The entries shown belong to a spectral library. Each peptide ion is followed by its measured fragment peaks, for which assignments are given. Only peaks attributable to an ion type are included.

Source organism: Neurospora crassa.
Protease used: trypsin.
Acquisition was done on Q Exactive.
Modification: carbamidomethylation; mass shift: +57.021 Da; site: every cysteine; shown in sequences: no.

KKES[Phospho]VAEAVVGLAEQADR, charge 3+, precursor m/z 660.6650
> 175.119 100 (y1)
> 129.103 100 (b2²⁺)
> 859.416 72 (y8)
> 689.323 58 (y6)
> 102.055 39 (immonium E)
> 958.490 35 (y9)
> 618.287 34 (y5)
> 489.241 26 (y4)
> 101.071 26 (immonium Q)
> 825.445 23 (b8-H3PO4)
> 413.229 22 (b8-H3PO4²⁺)
> 924.523 20 (b9-H3PO4)
> 462.213 20 (b8²⁺)
> 802.411 19 (y7)
> 242.149 18 (internal GLA)
> 277.119 16 (b4²⁺)
> 158.093 15 (y1-NH3)
> 923.435 12 (b8)
> 361.184 12 (y3)
> 112.088 11 (immonium R-NH3)
> 272.126 6 (internal AEA)
> 554.328 6 (b5-H3PO4)
> 462.768 6 (b9-H3PO4²⁺)
> 754.406 6 (b7-H3PO4)
P(correct): 99%